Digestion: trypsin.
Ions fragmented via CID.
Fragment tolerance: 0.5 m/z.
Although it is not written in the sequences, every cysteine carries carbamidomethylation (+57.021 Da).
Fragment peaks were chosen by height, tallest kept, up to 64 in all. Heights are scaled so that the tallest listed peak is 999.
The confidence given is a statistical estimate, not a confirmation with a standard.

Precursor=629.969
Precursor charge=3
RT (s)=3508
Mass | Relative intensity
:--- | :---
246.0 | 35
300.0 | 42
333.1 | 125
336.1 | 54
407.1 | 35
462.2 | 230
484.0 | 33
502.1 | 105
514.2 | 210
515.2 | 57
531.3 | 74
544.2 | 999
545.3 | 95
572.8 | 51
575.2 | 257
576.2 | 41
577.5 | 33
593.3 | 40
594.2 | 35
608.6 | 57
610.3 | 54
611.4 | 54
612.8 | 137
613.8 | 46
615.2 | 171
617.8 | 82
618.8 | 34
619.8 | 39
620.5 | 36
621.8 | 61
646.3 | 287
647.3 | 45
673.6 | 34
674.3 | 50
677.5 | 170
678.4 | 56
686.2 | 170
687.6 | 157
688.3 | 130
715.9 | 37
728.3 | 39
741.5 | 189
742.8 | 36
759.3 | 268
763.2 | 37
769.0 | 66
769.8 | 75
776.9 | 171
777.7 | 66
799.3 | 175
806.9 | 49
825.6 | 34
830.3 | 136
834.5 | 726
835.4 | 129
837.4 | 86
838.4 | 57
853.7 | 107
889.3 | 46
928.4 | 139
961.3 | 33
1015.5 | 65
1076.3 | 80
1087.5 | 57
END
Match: GYN(+0.98)AQEYYDRIPELR [high]
Modified residues: deamidation on N3
Chemical formula: C84H122N22O28
Monoisotopic mass: 1886.8799 Da
Residues whose order the peaks leave open: G1-Y2, Y8-I11, P12-R15
Assigned peaks: 514.2 y4; 531.3 y8^2; 612.8 y9^2 +Y; 677.5 y10^2 +E; 741.5 y11^2 +Q; 776.9 y12^2 +A; 834.5 y13^2 +N(+0.98); 336.1 b3 +GYN(+0.98); 407.1 b4 +A; 687.6 b11^2; 646.3 b6-18; 544.2 b9-18^2; 515.2 y4 M+1